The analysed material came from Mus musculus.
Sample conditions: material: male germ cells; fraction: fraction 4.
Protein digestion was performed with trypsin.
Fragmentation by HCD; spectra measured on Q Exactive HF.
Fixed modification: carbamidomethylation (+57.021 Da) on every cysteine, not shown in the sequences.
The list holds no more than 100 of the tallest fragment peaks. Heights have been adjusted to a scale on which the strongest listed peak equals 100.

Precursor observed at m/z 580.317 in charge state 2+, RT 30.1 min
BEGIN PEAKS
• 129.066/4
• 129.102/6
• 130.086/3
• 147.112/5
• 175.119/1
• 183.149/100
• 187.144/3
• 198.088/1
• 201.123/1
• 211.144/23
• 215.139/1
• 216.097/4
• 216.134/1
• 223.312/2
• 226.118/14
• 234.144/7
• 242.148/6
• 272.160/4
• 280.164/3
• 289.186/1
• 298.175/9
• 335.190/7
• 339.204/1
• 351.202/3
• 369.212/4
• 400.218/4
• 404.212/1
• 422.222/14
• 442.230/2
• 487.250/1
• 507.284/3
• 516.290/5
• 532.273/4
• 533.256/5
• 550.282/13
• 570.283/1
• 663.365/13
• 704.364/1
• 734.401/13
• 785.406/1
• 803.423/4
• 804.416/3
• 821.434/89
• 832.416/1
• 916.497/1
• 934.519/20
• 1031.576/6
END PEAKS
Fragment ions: y1 +K = 147.11; y2 +S = 234.14; y3 +T = 335.19; y4 +S = 422.22; y5 +Q = 550.28; y6 +I = 663.37; y7 +A = 734.40; y8 +S = 821.43; y9 +I = 934.52; y10 +P = 1031.58; y10^2+ = 516.29; b2 +GA = 129.07; b3 +P = 226.12; b4 +I = 339.20; y1-H2O = 129.10; y1-NH3 = 130.09; y2-H2O = 216.13; y4-H2O = 404.21; y5-H2O = 532.27; y5-NH3 = 533.26; y8-H2O = 803.42; y8-NH3 = 804.42; y10-H2O^2+ = 507.28; int(PI-CO) = 183.15; int(QS-H2O) = 198.09; int(IS) = 201.12; int(PI) = 211.14; int(QS) = 216.10; int(IQ) = 242.15; int(ISA) = 272.16; int(PIS-H2O) = 280.16; int(PIS) = 298.18; int(APIS) = 369.21; int(SAIQ) = 400.22
Proposed peptide: GAPISAIQSTSK
Confidence in the match: 99%
Competing matches: none
Modifications: none
Molecular formula: C49H86N14O18
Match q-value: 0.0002
Taxon: Mus musculus
Precursor neutral mass: 1158.619 Da
Order not fixed by the main ion series: G1-A2